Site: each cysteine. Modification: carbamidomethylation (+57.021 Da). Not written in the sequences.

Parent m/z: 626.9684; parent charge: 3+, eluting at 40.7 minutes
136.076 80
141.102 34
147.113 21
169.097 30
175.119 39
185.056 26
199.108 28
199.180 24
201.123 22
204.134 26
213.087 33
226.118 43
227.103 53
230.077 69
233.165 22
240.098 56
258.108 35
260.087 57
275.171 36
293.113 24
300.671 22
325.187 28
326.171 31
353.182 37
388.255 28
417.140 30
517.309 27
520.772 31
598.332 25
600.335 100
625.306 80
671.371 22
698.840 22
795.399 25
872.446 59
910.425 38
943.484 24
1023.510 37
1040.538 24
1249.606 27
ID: DNFGLYEPAGGSAPDIAGK, 0.99
PTMs: none; Formula: C83H123N21O29; Monoisotopic mass: 1877.8796 Da; Precursor error: +2.0 ppm; Bond coverage: 10 of 18; Source protein: 3-isopropylmalate dehydrogenase (leuB, B6ELJ9); Residues: 276-294; Stretches of unproven order: D1-N2, F3-E7, G10-S12, P14-D15
Peak identities:
136.08  imm(Y)
141.10  internal PA-CO
147.11  y1
169.10  internal PA
199.11  internal EP-CO
204.13  y2
213.09  internal PD
226.12  internal PAG
227.10  internal EP
230.08  b2
275.17  y3
293.11  internal YE
300.67  y6++
326.17  internal PDI
388.26  y4
417.14  b4-NH3
520.77  y12++
600.34  y6
671.37  y7
872.45  y10
943.48  y11
1023.51  y12-NH3
1040.54  y12
Probable second peptide in the scan: EQIIFPEIDYDKVDR (3+), giving y1 175.12, b2 258.11, y4 517.31, y6 795.40, y7 910.43, y10 1249.61

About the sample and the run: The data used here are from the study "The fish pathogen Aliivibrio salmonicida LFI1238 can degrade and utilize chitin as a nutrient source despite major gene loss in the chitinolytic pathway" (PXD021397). Organism of origin: Aliivibrio salmonicida LFI1238. Sample conditions: strain: LFI1238; medium: minimal medium with 1% beta-chitin as sole carbon source; time: mid-exponential phase. The digestion used trypsin. These are HCD spectra acquired on Q Exactive.